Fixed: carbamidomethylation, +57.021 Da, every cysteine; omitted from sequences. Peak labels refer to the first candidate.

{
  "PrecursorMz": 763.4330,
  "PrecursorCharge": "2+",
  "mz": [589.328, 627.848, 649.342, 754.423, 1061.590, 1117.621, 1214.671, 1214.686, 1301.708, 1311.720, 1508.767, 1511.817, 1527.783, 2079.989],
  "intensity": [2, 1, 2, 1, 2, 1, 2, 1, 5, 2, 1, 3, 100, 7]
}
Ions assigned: 1061.59 y9; 1311.72 y11 +HL; 754.42 precursor-H2O++
Sequences that fit:
  ITHLSGVKDQLTK[hydroxyisobutyryl] (prob. 20%)
  ITHLSGVK[hydroxyisobutyryl]DQLTK (prob. 20%)
Too few site-determining ions to place the modification firmly.

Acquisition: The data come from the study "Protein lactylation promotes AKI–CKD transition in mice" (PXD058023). Sample from Mus musculus. Experimental condition: material: kidney. The digest was prepared with trypsin. Measurements were performed with timsTOF Pro as the instrument. Multiply charged fragments may be listed at their singly charged m/z, since the data were charge-deconvoluted.